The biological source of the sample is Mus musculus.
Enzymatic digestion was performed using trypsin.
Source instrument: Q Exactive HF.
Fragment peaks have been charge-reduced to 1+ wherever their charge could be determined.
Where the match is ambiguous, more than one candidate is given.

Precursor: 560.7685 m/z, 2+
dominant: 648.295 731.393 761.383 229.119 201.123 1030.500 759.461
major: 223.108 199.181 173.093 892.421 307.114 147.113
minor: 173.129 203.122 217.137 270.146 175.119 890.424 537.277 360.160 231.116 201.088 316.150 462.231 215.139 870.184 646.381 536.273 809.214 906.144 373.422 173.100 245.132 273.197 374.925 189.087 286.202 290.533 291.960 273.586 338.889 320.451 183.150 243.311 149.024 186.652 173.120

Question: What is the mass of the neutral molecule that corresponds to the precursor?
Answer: 1119.522 Da, obtained as 2 × (m/z − 1.00728).

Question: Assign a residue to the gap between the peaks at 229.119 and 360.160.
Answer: A difference of 131.041 is observed; it matches methionine (M), residue mass 131.040.

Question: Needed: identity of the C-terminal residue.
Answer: Arginine [R].

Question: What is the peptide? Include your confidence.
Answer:
#1 DLMLADEASR (99%)

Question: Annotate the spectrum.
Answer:
y1 175.119
y4 462.231
y6 648.295
y7 761.383
y8 892.421
b2 229.119
b3 360.160
a2 201.123

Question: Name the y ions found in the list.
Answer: y1, y4, y6, y7 and y8.

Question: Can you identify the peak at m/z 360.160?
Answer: m/z 360.160 is b3: the first 3 residues (DLM), charge 1+.

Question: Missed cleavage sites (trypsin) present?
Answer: Missed sites: 0.

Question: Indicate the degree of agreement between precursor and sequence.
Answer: Calculated m/z: 560.7688; error: -0.5 ppm.